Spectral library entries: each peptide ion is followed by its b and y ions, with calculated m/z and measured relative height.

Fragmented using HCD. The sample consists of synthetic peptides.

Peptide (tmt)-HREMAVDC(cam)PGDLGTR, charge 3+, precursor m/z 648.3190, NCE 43
175.119=42 [y1+]
184.118=1 [b1++]
262.169=7 [b2++]
276.167=4 [y2+]
326.690=17 [b3++]
333.188=11 [y3+]
358.190=5 [y7++]
367.229=14 [b1+]
392.210=13 [b4++]
427.729=19 [b5++]
446.272=100 [y4+]
477.263=10 [b6++]
523.330=2 [b2+]
534.777=72 [b7++]
614.792=12 [b8++]
618.321=17 [y6+]
652.373=2 [b3+]
663.318=1 [b9++]
691.829=3 [b10++]
715.373=28 [y7+]
749.342=12 [b11++]
783.413=3 [b4+]
854.450=6 [b5+]
875.404=23 [y8+]
953.519=2 [b6+]
990.431=6 [y9+]
1068.546=9 [b7+]
1089.499=2 [y10+]
1160.536=1 [y11+]
1291.577=1 [y12+]

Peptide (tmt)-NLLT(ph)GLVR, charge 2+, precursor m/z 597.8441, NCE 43
175.119=100 [y1+]
274.187=11 [y2+]
344.213=37 [b1+]
387.271=5 [y3+]
444.293=17 [y4+]
457.297=37 [b2+]
570.381=13 [b3+]

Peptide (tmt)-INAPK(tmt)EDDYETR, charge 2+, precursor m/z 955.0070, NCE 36
175.119=43 [y1+]
276.167=71 [y2+]
343.254=33 [b1+]
457.297=34 [b2+]
528.334=37 [b3+]
568.273=100 [y4+]
613.861=15 [b7++]
671.374=21 [b8++]
683.299=73 [y5+]
691.344=19 [y9++]
726.862=11 [y10++]
783.883=17 [y11++]
817.427=17 [b10++]
1226.714=21 [b7+]
1341.741=41 [b8+]
1381.680=33 [y9+]
1452.717=13 [y10+]
1566.760=18 [y11+]

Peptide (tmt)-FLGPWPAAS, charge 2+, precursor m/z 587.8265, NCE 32
106.050=1 [y1+]
177.087=4 [y2+]
248.124=1 [y3+]
345.177=20 [y4+]
377.239=5 [b1+]
490.323=9 [b2+]
547.344=32 [b3+]
644.397=9 [b4+]
830.476=100 [b5+]
998.566=5 [b7+]

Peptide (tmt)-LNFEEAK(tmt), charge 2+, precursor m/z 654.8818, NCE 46
343.254=88 [b1+]
376.276=60 [y1+]
447.313=53 [y2+]
457.297=100 [b2+]
604.366=32 [b3+]
705.398=47 [y4+]
733.408=38 [b4+]
852.466=10 [y5+]
862.451=26 [b5+]
933.488=6 [b6+]
966.509=6 [y6+]

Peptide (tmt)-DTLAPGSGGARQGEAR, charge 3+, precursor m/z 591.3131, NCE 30
175.119=16 [y1+]
246.156=100 [y2+]
345.197=11 [b1+]
432.220=3 [y4+]
446.245=5 [b2+]
559.329=10 [b3+]
560.279=2 [y5+]
571.787=8 [y12++]
606.830=4 [b11++]
630.366=26 [b4+]
663.847=2 [y14++]
699.370=2 [b13++]
714.371=8 [y15++]
763.892=42 [b14++]
784.440=2 [b6+]
799.410=6 [b15++]